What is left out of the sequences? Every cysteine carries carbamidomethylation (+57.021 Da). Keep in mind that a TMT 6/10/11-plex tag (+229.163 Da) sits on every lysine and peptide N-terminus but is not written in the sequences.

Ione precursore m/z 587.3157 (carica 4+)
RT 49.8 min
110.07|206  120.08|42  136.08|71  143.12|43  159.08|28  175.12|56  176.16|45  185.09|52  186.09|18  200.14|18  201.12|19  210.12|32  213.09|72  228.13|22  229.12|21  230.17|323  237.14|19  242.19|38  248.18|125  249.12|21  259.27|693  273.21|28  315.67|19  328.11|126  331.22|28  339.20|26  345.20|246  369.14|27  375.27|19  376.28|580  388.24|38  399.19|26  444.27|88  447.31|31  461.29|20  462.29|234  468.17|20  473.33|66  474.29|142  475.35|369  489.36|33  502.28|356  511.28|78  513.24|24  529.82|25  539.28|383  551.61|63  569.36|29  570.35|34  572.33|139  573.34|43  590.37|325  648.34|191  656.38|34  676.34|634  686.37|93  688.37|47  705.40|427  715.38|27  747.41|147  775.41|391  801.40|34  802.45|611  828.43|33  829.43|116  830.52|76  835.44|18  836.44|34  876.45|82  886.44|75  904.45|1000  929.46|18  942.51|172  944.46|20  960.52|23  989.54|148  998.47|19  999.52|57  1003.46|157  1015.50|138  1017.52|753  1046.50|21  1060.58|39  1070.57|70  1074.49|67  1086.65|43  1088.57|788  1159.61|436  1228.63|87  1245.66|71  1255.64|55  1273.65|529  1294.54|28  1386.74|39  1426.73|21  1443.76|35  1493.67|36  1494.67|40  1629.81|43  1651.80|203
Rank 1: DGHHVELAANIGTPDDVK
Confidence: firm
Formula: C96[13C]8H166N26[15N]2O33; Theoretical neutral mass: 2345.2381 Da; Precursor error: -1.9 ppm; Matched intensity: 70%; Cleavages seen: 16 of 17; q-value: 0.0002; Protein: Phosphoenolpyruvate-protein phosphotransferase (ptsI, P08838); Observed mass: 2345.234 Da; Order not fixed by the main ion series: G2-H3
What each peak is: 376.28: y1, 475.35: y2, 590.37: y3, 705.40: y4, 802.45: y5, 960.52: y7, 345.20: b1, 539.28: b3, 676.34: b4, 775.41: b5, 904.45: b6, 1017.52: b7, 1088.57: b8, 1159.61: b9, 1273.65: b10, 1386.74: b11, 1443.76: b12, 688.37: y4-NH3, 942.51: y7-H2O, 886.44: b6-H2O, 999.52: b7-H2O, 1070.57: b8-H2O, 1255.64: b10-H2O, 1426.73: b12-NH3, 511.28: a3, 648.34: a4, 747.41: a5, 876.45: a6, 989.54: a7, 1060.58: a8, 1245.66: a10, 159.08: int. GT, 185.09: int. PD-CO, 186.09: int. AN, 200.14: int. NI-CO, 201.12: int. VE-CO, 213.09: int. PD, 228.13: int. NI, 229.12: int. VE, 237.14: int. HV, 328.11: int. PDD, 110.07: immonium H, 230.17: tag ion

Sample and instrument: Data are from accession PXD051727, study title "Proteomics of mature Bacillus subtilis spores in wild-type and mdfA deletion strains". The material is from Bacillus subtilis PY79. Recorded for this sample: strain: PY79; material: mature spores; extract: high pH reversed-phase peptide fraction; fraction: 2. Enzyme: trypsin. Measured on Orbitrap Fusion.